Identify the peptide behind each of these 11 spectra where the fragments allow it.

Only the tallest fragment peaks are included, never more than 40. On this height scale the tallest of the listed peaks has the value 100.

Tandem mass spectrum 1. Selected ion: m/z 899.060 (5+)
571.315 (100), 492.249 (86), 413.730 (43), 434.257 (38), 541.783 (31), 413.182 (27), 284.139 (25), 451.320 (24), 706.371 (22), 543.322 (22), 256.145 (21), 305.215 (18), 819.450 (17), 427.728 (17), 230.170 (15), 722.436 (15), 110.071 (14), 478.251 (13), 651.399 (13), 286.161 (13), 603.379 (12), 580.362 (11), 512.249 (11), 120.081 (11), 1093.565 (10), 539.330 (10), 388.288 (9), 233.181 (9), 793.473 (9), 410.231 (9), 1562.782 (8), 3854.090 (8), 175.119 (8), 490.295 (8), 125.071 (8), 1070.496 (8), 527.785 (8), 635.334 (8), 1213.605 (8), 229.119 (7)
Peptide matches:
* [TMTpro]-EHPWEVMPDLYFYRDPEEIEK[TMTpro]EEQAAAEK[TMTpro]: good, 90%
Molecular formula: C185[13C]21H307N41[15N]6O62S
Matched intensity: 73%
Cleavages seen: 11 of 28
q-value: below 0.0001
Residues whose order the peaks leave open: P3-W4, P8-Q24
Interpreted peaks:
451.320  y1
580.362  y2
651.399  y3
722.436  y4
793.473  y5
1093.565  y22^3+
434.257  b1
571.315  b2
286.161  b2^2+
427.728  b4^2+
492.249  b5^2+
541.783  b6^2+
1213.605  b7
543.322  a2
229.119  int EV
256.145  int PW-CO
284.139  int PW
413.182  int PWE
512.249  int PWEV
819.450  int K[TMTpro]EEQ
110.071  immonium H
120.081  immonium F
305.215  tag ion

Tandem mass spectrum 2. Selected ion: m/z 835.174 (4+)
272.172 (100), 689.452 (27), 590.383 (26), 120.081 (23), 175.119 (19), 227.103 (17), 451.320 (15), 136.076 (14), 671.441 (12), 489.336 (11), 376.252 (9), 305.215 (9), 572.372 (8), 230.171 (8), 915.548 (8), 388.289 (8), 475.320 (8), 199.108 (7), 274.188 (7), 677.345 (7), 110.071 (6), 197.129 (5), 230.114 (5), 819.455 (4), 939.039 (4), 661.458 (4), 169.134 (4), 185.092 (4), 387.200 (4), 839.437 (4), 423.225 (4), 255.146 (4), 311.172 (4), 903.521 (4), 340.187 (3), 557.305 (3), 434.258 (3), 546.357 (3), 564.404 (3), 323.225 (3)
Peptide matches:
* [TMTpro]-ALTVPELTQQMFDSK[TMTpro]NM[Oxidation]M[Oxidation]AACDPR: speculative, 35%
* [TMTpro]-ALTVPELTQQM[Oxidation]FDSK[TMTpro]NMM[Oxidation]AACDPR: speculative, 30%
* [TMTpro]-ALTVPELTQQM[Oxidation]FDSK[TMTpro]NM[Oxidation]MAACDPR: speculative, 25%
The fragments leave the site open.
Interpreted peaks for the leading candidate:
175.119  y1
272.172  y2
387.200  y3
376.252  b1
489.336  b2
590.383  b3
689.452  b4
915.548  b6
255.146  y2-NH3
572.372  b3-H2O
671.441  b4-H2O
661.458  a4
169.134  int VP-CO
197.129  int VP
199.108  int PE-CO
227.103  int PE
230.114  int TQ
340.187  int PEL
120.081  immonium F
305.215  tag ion

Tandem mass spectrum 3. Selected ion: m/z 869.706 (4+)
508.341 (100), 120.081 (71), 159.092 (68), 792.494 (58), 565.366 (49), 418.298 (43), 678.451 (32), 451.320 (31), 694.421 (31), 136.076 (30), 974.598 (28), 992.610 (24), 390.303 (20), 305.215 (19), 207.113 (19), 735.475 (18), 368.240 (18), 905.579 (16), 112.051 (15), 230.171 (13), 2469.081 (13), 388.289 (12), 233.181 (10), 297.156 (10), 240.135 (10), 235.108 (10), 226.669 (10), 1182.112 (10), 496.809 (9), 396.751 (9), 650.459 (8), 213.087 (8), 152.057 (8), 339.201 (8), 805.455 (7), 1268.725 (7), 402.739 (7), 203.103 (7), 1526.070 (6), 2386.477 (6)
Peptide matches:
* [TMTpro]-LFIGGLSFETTEESLRNYYEQWGK[TMTpro]: good, 90%
Molecular formula: C148[13C]14H241N33[15N]4O47
Matched intensity: 80%
Cleavages seen: 11 of 23
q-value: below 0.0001
Source protein: Heterogeneous nuclear ribonucleoproteins A2/B1 (HNRNPA2B1, P22626)
Taxon: Homo sapiens
Residues whose order the peaks leave open: F8-E9, T10-Q21
Interpreted peaks:
451.320  y1
508.341  y2
694.421  y3
418.298  b1
565.366  b2
678.451  b3
735.475  b4
792.494  b5
905.579  b6
992.610  b7
1268.725  b9
339.201  y3-NH3^2+
805.455  y4-NH3
974.598  b7-H2O
390.303  a1
650.459  a3
203.103  int TT
207.113  int SF-CO
235.108  int SF
120.081  immonium F
136.076  immonium Y
159.092  immonium W
305.215  tag ion

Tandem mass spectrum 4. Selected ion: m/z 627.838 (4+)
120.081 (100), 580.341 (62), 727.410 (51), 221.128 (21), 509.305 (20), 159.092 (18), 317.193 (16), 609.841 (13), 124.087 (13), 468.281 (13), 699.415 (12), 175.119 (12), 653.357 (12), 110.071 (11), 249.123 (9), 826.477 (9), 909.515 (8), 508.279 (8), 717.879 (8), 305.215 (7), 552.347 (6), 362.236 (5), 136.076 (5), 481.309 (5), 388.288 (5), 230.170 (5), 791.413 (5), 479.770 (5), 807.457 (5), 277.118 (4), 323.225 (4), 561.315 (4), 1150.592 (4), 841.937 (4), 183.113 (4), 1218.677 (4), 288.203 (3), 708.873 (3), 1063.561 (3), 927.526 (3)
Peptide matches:
* [TMTpro]-GFAFVTFESPADAK[TMTpro]DAAR: firm, 99%
Molecular formula: C102[13C]14H176N24[15N]4O33
Matched intensity: 82%
Cleavages seen: 13 of 17
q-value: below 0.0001
Residues whose order the peaks leave open: A11-D12, A13-D15
Interpreted peaks:
175.119  y1
317.193  y3
468.281  y6^2+
561.315  y8^2+
1218.677  y9
609.841  y9^2+
653.357  y10^2+
717.879  y11^2+
791.413  y12^2+
841.937  y13^2+
362.236  b1
509.305  b2
580.341  b3
727.410  b4
826.477  b5
927.526  b6
708.873  y11-H2O^2+
909.515  b6-H2O
481.309  a2
552.347  a3
699.415  a4
221.128  int TF-CO
249.123  int TF
277.118  int FE
120.081  immonium F
305.215  tag ion

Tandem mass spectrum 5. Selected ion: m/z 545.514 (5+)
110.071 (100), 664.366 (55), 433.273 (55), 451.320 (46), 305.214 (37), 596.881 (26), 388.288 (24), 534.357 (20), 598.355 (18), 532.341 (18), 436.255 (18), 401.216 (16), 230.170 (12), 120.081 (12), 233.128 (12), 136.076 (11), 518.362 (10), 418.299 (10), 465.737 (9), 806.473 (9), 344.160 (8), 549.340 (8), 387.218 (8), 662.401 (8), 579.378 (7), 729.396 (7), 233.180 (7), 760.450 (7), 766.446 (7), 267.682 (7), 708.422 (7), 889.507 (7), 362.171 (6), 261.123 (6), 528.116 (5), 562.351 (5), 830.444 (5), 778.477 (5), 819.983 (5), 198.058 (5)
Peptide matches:
* [TMTpro]-MLDHEYTTK[TMTpro]EIFRK[TMTpro]: good, 90%
Molecular formula: C105[13C]21H202N24[15N]6O33S
Matched intensity: 52%
Cleavages seen: 6 of 13
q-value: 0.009
Source protein: DNA topoisomerase 1 (TOP1, P11387)
Taxon: Homo sapiens
Residues whose order the peaks leave open: Y6-R13
Interpreted peaks:
451.320  y1
436.255  b1
549.340  b2
664.366  b3
401.216  b4^2+
465.737  b5^2+
534.357  int TK[TMTpro]
562.351  int K[TMTpro]E
110.071  immonium H
120.081  immonium F
136.076  immonium Y
305.214  tag ion

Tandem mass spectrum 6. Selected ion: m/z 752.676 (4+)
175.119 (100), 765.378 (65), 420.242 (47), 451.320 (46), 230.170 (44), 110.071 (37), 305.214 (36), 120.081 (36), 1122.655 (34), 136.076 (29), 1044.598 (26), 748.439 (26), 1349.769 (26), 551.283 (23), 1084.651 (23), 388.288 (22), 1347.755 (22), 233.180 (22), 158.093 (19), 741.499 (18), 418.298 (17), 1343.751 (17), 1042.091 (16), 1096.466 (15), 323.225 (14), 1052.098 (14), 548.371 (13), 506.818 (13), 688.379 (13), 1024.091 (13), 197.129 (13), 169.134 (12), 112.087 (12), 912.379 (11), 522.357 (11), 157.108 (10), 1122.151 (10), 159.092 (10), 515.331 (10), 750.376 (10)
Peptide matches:
* [TMTpro]-DMVDPVTGDK[TMTpro]LTDRDIIVLQR: good, 90%
Molecular formula: C118[13C]14H225N31[15N]4O41S
Matched intensity: 42%
Cleavages seen: 8 of 20
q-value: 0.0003
Source protein: Nitric oxide synthase-interacting protein (NOSIP, Q9Y314)
Taxon: Homo sapiens
Residues whose order the peaks leave open: V3-D4, P5-V6, T7-D13, R14-D15, V18-Q20
Interpreted peaks:
175.119  y1
515.331  y4
741.499  y6
506.818  y8^2+
1024.091  y15^2+
1122.151  y17^2+
748.439  y17^3+
420.242  b1
551.283  b2
765.378  b4
157.108  y1-H2O
158.093  y1-NH3
112.087  immonium R-NH3
305.214  tag ion

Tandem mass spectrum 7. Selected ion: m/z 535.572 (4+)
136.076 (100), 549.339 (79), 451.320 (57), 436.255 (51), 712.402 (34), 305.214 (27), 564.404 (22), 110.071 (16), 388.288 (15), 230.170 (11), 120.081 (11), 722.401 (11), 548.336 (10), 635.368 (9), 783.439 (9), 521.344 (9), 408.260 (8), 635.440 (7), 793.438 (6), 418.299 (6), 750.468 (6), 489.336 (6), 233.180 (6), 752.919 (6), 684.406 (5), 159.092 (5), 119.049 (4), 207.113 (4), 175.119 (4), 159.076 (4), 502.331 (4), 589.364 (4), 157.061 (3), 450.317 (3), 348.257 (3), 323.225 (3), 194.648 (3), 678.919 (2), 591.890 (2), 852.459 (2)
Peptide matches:
* [TMTpro]-MIYASSK[TMTpro]DAIK[TMTpro]: firm, 99%
Molecular formula: C78[13C]21H166N16[15N]6O26S
Matched intensity: 80%
Cleavages seen: 9 of 10
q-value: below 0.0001
Residues whose order the peaks leave open: none
Interpreted peaks:
451.320  y1
564.404  y2
635.440  y3
750.468  y4
591.890  y5^2+
678.919  y7^2+
436.255  b1
549.339  b2
712.402  b3
783.439  b4
752.919  b8^2+
852.459  b5-H2O
408.260  a1
521.344  a2
684.406  a3
159.076  int AS
548.336  int K[TMTpro]D
635.368  int SK[TMTpro]D
722.401  int SSK[TMTpro]D
136.076  immonium Y
305.214  tag ion

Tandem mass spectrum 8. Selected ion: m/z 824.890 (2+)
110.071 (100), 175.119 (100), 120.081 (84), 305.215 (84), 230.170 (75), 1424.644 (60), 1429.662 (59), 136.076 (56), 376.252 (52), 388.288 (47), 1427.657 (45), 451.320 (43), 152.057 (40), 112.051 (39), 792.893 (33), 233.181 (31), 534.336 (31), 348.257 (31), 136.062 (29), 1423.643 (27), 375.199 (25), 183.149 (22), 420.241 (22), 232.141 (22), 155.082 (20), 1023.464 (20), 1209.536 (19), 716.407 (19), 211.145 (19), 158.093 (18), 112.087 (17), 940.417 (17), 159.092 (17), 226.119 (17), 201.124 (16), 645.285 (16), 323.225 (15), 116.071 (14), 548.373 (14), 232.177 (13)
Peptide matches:
* [TMTpro]-AWM[Oxidation]AFMSEAER: good, 90%
Molecular formula: C66[13C]7H110N16[15N]2O21S2
Matched intensity: 38%
Cleavages seen: 4 of 10
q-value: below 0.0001
Source protein: Protein kinase C and casein kinase substrate in neurons protein 2 (PACSIN2, Q9UNF0)
Taxon: Homo sapiens
Residues whose order the peaks leave open: W2-M3, A4-E8, A9-E10
Interpreted peaks:
175.119  y1
375.199  y3
940.417  y8
376.252  b1
158.093  y1-NH3
1209.536  y10-CH4SO
716.407  b4-CH4SO
348.257  a1
534.336  a2
792.893  p-CH4SO^2+
112.087  immonium R-NH3
120.081  immonium F
159.092  immonium W
305.215  tag ion

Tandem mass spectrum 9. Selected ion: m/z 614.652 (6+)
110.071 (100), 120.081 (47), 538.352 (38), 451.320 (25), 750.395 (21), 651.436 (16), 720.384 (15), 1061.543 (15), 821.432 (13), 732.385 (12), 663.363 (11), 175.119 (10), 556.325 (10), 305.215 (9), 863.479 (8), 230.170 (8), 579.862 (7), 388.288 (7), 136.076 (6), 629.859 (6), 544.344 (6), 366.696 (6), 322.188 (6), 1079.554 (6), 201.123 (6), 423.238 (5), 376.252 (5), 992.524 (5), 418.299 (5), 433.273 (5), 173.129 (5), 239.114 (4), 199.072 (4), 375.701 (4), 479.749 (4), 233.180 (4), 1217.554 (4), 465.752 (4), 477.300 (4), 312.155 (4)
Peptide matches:
* [TMTpro]-ATAGDTHLGGEDFDNRLVNHFVEEFK[TMTpro]R: good, 90%
Molecular formula: C150[13C]14H250N42[15N]4O50
Matched intensity: 47%
Cleavages seen: 8 of 26
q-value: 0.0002
Source protein: Heat shock 70 kDa protein 1A (HSPA1A, P0DMV8)
Taxon: Homo sapiens
Residues whose order the peaks leave open: A3-D5, L8-H20, V22-K26
Interpreted peaks:
175.119  y1
556.325  y6^2+
629.859  y7^2+
376.252  b1
477.300  b2
720.384  b5
821.432  b6
479.749  b7^2+
239.114  int TH
110.071  immonium H
120.081  immonium F
305.215  tag ion

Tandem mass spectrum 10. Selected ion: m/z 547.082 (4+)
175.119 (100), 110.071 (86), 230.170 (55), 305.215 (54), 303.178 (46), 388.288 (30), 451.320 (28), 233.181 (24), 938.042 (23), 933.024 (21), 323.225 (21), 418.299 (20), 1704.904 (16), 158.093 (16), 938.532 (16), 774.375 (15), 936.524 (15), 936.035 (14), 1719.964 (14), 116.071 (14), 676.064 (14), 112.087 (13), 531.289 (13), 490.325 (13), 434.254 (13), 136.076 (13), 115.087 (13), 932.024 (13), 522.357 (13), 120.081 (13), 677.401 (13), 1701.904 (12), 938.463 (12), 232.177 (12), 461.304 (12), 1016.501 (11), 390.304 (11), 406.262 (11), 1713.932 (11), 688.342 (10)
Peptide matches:
* [TMTpro]-K[TMTpro]K[TMTpro]LENEVEQR: firm, 99%
Molecular formula: C77[13C]21H168N20[15N]6O28
Matched intensity: 31%
Cleavages seen: 5 of 9
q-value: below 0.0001
Source protein: Nucleoprotein TPR (TPR, P12270)
Taxon: Homo sapiens
Residues whose order the peaks leave open: K1-K2, L3-E4, N5-E6, V7-E8
Interpreted peaks:
175.119  y1
303.178  y2
531.289  y4
774.375  y6
1016.501  y8
158.093  y1-NH3
112.087  immonium R-NH3
305.215  tag ion

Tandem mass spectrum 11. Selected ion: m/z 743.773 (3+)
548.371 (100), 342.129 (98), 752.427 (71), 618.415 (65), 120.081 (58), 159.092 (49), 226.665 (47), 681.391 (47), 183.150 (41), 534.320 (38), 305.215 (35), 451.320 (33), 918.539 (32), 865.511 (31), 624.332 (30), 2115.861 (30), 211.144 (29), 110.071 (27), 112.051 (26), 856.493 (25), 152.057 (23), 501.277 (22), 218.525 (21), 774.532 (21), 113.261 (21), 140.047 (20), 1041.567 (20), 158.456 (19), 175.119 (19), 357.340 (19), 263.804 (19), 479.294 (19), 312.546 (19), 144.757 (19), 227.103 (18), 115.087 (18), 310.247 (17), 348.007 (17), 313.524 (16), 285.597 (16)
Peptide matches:
* [TMTpro]-TGAFALPILNALLETPQR: good, 90%
Molecular formula: C96[13C]7H170N24[15N]2O28
Matched intensity: 28%
Cleavages seen: 8 of 17
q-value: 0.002
Source protein: Probable ATP-dependent RNA helicase DDX47 (DDX47, Q9H0S4)
Taxon: Homo sapiens
Residues whose order the peaks leave open: T1-A3, P7-L9, N10-A11, L12-E14, T15-Q17
Interpreted peaks:
175.119  y1
501.277  y4
856.493  y7
1041.567  y9
534.320  b3
681.391  b4
752.427  b5
865.511  b6
120.081  immonium F
305.215  tag ion

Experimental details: The sample analysed here came from Homo sapiens. Experimental condition: strain: LNCaP; material: nuclear lysate. Proteins were digested with trypsin. The spectra come from Orbitrap Exploris 480, and fragmentation was by HCD.